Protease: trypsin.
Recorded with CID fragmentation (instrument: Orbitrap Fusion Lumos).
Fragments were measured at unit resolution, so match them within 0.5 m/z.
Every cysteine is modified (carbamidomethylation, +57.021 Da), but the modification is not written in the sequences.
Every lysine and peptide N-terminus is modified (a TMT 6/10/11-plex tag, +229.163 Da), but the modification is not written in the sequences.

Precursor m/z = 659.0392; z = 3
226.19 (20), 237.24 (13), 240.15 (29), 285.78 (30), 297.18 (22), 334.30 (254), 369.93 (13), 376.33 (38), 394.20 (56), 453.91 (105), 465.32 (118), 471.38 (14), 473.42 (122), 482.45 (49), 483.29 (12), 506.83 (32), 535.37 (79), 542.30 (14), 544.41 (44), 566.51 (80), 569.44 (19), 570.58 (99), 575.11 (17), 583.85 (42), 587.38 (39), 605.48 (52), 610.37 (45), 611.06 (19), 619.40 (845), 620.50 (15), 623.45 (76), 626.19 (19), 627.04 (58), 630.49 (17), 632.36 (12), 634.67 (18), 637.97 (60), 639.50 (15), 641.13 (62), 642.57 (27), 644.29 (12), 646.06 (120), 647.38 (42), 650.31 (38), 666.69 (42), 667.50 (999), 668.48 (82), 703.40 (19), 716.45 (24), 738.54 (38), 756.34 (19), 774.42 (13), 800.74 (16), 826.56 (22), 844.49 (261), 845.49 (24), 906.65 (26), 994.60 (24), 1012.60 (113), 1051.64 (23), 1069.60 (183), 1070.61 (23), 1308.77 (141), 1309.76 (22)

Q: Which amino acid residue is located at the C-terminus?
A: Lysine (K)

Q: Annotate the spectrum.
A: y1 +K at 376.33, y2 +P at 473.42, y3 +P at 570.58, y3++ at 285.78, y4 +P at 667.50, y4++ at 334.30, y5 +A at 738.54, y7 +PA at 906.65, y7++ at 453.91, y8++ +G at 482.45, y10++ +PA at 566.51, b5 at 587.38, b6 +E at 716.45, b7 +Q at 844.49, b9 +PA at 1012.60, b9++ at 506.83, b10 +G at 1069.60, b10++ at 535.37, b11++ +P at 583.85, b12++ +A at 619.40, b13 +A at 1308.77, b7-H2O at 826.56, b9-H2O at 994.60, b10-H2O at 1051.64, b12-H2O++ at 610.37, b13-H2O++ at 646.06, y4 13C at 668.48, b7 13C at 845.49, b10 13C at 1070.61, b13 13C at 1309.76

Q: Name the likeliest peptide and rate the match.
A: AAGSAEQPAGPAAPPPK
Certainty: 0.99

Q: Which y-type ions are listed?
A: y1, y2, y3, y4, y5, y7, y8 and y10.

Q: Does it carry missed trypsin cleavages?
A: It has none.

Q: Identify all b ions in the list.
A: b5, b6, b7, b9, b10, b11, b12 and b13.

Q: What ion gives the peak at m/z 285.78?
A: The signal at m/z 285.78 is annotated y3++: the last 3 residues (PPK), charge 2+.